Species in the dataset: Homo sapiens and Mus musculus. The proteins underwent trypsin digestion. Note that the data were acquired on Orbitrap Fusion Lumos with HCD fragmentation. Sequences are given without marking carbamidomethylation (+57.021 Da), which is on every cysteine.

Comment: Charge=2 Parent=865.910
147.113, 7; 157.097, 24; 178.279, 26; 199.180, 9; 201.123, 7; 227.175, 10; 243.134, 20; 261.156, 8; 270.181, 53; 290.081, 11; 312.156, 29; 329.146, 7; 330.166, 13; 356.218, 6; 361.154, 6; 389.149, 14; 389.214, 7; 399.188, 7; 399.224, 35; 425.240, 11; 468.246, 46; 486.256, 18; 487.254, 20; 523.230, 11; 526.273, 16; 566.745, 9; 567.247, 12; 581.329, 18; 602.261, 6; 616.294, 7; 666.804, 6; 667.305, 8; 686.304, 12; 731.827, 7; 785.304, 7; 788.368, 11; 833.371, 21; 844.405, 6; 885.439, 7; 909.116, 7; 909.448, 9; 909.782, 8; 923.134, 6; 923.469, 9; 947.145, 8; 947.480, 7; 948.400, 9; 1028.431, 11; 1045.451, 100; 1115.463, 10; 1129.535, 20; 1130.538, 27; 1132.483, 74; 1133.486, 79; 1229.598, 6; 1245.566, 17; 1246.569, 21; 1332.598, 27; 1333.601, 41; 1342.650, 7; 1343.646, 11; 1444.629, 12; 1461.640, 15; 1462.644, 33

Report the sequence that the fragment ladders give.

Given a precursor m/z of 865.910 and a charge of 2+, the neutral mass equals 1729.805 Da.

Beginning at water plus a proton (19.018), read the y ions from the C-terminus:
y1 147.113: +128.095 = K
y2 261.156: +114.043 = N
y3 389.214: +128.058 = Q
y4 526.273: +137.059 = H
y5 686.304: +160.031 = C(+57.02)
y6 833.371: +147.067 = F
y7 948.400: +115.029 = D
y8 1045.451: +97.051 = P
y9 1132.483: +87.032 = S
y10 1245.566: +113.083 = L/I
y11 1332.598: +87.032 = S
y12 1461.640: +129.042 = E
From the final y ion to the full peptide (MH+): 269.17 = possibly L/I + R (order not shown)

Start at 1.007 (a proton) and follow the b series from the N-terminus:
b? 157.097: +156.090 = possibly R, or G + V (order not shown)
b? 270.181: +113.084 = L/I
b? 399.224: +129.043 = E
b? 486.256: +87.032 = S

What the steps support is [156.090]LESLSPDFCHQNK; they leave the rest open. I and L are not distinguished.

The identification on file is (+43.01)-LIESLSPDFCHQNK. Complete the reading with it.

(+43.01)-L weighs 156.090, for the gap of 156.090.
The peptide's calculated mass is 1729.809 Da.

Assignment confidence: 90%
Peak labels: y1 = 147.11 | y2 = 261.16 | y3 = 389.21 | y4 = 526.27 | y5 = 686.30 | y6 = 833.37 | y7 = 948.40 | y8 = 1045.45 | y8^2+ = 523.23 | y9 = 1132.48 | y9^2+ = 566.75 | y10 = 1245.57 | y11 = 1332.60 | y11^2+ = 666.80 | y12 = 1461.64 | b1 = 157.10 | b2 = 270.18 | b3 = 399.22 | b4 = 486.26 | y8-NH3 = 1028.43 | y9-NH3 = 1115.46 | b4-H2O = 468.25 | b5-H2O = 581.33 | SL internal = 201.12 | IE internal = 243.13 | IES-H2O internal = 312.16 | IES internal = 330.17 | PDFCHQ internal = 785.30 | y9^2+ iso1 = 567.25 | y11^2+ iso1 = 667.31 | y9 iso1 = 1133.49 | y10 iso1 = 1246.57 | y11 iso1 = 1333.60